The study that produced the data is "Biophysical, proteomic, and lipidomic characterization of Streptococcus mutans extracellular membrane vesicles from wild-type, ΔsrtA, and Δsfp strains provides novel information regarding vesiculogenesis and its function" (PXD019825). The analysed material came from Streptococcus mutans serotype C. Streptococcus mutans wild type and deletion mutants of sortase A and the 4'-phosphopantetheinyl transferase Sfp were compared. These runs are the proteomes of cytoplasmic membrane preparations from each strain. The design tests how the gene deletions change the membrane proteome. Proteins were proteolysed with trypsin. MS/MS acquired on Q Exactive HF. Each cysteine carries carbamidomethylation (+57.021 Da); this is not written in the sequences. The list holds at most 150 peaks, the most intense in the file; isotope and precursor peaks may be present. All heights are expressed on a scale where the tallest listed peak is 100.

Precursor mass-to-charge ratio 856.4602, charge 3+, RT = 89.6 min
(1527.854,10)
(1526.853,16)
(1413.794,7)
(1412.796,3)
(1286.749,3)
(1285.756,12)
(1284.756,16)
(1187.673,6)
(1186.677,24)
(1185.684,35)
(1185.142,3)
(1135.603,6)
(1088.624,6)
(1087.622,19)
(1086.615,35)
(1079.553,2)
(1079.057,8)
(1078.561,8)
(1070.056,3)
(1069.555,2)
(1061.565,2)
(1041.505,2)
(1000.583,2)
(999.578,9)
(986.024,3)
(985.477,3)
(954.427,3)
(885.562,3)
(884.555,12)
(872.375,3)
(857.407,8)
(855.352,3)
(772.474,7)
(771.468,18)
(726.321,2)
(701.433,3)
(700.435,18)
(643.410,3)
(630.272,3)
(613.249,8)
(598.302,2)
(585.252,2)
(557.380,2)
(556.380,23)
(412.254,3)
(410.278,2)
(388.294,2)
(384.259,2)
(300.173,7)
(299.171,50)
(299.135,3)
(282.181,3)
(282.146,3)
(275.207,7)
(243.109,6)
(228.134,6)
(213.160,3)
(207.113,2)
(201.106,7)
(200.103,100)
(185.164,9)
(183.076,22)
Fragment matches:
200.103 → b2+
299.171 → b3+
1185.684 → y12+
1086.615 → y11+
1186.677 → y12+ isotope
556.380 → y5+
183.076 → b2-NH3+
1087.622 → y11+ isotope
700.435 → y7+
771.468 → y8+
1526.853 → y15+
1284.756 → y13+
1285.756 → y13+ isotope
884.555 → y9+
1527.854 → y15+ isotope
999.578 → y10+
185.164 → int(VI-CO)
1079.057 → y21++ isotope
1078.561 → y21++
201.106 → b2+ isotope
300.173 → b3+ isotope
275.207 → y2+
772.474 → y8+ isotope
228.134 → int(QV)
243.109 → int(NQ)
1187.673 → y12+ 2nd isotope
1088.624 → y11+ 2nd isotope
1412.796 → y14+
885.562 → y9+ isotope
412.254 → b4+
213.160 → int(VI)
1286.749 → y13+ 2nd isotope
282.181 → int(PAI)
701.433 → y7+ isotope
643.410 → y6+
1070.056 → y21-H2O++ isotope
282.146 → b3-NH3+
410.278 → int(PAIK)
1079.553 → y21++ 2nd isotope
557.380 → y5+ isotope
384.259 → a4+
1069.555 → y21-H2O++
1000.583 → y10+ isotope
388.294 → y3+
Candidates, best first: {"AQVIGETDNLNQVVSDIAGSPAIKK": "near certain"}
Mods: none
Elemental formula: C110H187N31O39
Calculated monoisotopic mass: 2566.3602 Da
Error: -0.6 ppm
Share of listed intensity explained: 89%
Cleavages seen: 16 of 24
Precursor neutral mass: 2566.359 Da
Residues whose order the peaks leave open: A1-Q2, G5-L10, P21-A22